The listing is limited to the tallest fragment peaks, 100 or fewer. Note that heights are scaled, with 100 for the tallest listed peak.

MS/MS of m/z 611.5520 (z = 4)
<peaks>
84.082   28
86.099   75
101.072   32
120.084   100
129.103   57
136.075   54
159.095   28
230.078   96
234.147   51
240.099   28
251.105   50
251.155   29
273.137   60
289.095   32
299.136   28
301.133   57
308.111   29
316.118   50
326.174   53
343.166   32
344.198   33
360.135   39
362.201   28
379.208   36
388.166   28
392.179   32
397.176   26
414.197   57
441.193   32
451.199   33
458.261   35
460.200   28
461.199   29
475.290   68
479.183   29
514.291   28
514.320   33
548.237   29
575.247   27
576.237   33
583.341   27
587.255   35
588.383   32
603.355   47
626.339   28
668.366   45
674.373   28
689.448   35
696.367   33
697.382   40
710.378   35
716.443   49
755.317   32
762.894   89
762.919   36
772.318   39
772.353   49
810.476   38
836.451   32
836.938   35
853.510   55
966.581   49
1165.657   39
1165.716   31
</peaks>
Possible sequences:
  NWSAAGNAFC[Carbamidomethyl]QAAQLHLQLQSK (0.99)
Modified residues: carbamidomethylation on C10
Theoretical neutral mass: 2442.1863 Da
Mass error: -3.0 ppm
Bonds covered: 13 of 21
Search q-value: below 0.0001
From protein: Alpha-soluble NSF attachment protein (NAPA, P54920)
Protein positions: 57-78
Protein's organism: Homo sapiens
Observed mass: 2442.179 Da
Residues whose order the peaks leave open: N1-W2, A4-G6, N7-A8, C10-A12, A13-Q14, S21-K22
Identified fragments:
ion	m/z
y2	234.147
y3	362.201
y4	475.290
y5	603.355
y6	716.443
y7	853.510
y8	966.581
y10	1165.657
y10^2	583.341
y13^2	762.894
y14^2	836.451
b2	301.133
b3	388.166
b6	587.255
b8	772.353
y1-18	129.103
y3-18	344.198
y4-17	458.261
y12-17^2	674.373
b4-18	441.193
b8-17	755.317
a2	273.137
internal C[Carbamidomethyl]QA	360.135
immonium K-17	84.082
immonium L/I	86.099
immonium Q	101.072
immonium F	120.084
immonium W	159.095

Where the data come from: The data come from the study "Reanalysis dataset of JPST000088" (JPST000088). The sample is from Homo sapiens. Enzymatic digestion was performed using trypsin. The mass spectrometer was TripleTOF 5600.